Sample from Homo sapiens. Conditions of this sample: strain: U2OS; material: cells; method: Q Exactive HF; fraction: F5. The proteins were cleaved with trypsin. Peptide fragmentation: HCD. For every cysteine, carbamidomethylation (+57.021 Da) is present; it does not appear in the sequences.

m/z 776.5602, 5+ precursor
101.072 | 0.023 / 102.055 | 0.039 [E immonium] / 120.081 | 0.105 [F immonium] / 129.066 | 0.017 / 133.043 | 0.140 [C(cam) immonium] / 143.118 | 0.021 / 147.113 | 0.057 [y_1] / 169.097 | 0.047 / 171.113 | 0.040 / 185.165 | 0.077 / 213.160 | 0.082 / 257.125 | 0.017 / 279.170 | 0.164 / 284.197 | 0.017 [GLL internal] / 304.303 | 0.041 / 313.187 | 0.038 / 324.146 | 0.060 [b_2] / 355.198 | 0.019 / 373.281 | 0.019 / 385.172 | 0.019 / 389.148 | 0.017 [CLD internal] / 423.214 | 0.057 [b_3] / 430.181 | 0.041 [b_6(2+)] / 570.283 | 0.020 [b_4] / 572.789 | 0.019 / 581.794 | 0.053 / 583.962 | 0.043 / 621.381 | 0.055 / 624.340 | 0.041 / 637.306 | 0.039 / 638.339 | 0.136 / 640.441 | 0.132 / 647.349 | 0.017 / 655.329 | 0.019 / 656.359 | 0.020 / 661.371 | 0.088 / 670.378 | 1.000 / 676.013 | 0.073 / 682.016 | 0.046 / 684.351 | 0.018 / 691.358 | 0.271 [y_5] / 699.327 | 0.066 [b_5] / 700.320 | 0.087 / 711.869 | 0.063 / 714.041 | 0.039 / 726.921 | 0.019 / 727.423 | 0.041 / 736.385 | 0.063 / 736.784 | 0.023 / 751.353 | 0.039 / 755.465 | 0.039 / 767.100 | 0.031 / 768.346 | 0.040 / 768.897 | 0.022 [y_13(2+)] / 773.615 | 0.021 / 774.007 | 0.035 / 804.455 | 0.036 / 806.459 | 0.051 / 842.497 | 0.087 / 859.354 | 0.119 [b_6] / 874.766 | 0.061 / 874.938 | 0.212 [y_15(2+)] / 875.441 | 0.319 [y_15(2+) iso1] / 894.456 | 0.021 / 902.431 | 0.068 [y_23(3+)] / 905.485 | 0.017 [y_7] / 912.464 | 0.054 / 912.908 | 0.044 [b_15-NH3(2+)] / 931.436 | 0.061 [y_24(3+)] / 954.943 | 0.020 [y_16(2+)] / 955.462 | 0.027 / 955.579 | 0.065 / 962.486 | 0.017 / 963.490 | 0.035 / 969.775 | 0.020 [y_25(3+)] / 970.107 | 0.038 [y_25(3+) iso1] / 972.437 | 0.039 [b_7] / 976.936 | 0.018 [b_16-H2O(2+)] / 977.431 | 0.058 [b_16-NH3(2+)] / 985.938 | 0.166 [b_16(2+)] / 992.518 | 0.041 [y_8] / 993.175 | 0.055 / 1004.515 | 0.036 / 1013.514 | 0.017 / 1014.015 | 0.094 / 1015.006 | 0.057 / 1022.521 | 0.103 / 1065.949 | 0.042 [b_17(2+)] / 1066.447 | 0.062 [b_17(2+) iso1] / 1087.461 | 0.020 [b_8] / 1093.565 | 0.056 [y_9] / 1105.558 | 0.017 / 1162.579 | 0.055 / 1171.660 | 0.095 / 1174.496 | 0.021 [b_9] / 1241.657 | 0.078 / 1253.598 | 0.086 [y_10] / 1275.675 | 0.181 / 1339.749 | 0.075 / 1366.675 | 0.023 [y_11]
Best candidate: WHVFECLDSPPRSETECPDGLLCTSTIPFHYK - 0.99
Modifications: only the fixed ones; Theoretical neutral mass: 3877.7539 Da; Intensity explained: 37%; Protein's organism: Homo sapiens